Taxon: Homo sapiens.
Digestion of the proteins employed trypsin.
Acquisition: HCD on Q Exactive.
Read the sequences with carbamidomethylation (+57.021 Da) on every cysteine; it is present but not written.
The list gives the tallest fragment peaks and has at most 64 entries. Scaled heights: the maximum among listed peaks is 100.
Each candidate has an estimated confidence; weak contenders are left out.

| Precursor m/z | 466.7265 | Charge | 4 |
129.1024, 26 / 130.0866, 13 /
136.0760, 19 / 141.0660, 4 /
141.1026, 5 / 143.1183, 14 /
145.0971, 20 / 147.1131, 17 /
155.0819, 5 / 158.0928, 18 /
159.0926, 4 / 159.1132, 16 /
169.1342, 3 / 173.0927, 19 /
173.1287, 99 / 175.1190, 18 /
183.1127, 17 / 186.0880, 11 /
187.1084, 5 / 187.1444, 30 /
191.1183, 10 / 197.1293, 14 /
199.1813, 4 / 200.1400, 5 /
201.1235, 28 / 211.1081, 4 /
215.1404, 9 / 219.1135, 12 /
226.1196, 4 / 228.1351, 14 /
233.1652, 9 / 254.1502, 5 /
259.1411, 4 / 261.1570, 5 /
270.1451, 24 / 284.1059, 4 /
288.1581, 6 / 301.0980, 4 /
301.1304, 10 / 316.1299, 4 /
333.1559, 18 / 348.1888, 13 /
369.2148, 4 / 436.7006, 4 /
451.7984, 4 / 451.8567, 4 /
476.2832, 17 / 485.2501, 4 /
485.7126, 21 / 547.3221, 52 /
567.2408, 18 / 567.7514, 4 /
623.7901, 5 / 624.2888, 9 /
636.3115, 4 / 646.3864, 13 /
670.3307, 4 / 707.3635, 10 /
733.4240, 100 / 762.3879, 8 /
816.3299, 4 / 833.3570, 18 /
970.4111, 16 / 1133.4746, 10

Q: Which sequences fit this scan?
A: ATLNAFLYHM[+31.9898]GQHSNK - 0.90

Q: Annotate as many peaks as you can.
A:
y1-H2O	129.1024
y1-NH3	130.0866
immonium Y	136.0760
a2	145.0971
y1	147.1131
b2-H2O	155.0819
b2	173.0927
y2	261.1570
internal-NAF	333.1559
y3	348.1888
y4	485.2501
y8 2+	485.7126
y9 2+	567.2408
y10 2+	623.7901
y6	670.3307
y7-NH3	816.3299
y7	833.3570
y8	970.4111
y9	1133.4746

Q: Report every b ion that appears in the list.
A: b2.

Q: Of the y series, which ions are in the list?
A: y1, y2, y3, y4, y6, y7, y8, y9 and y10.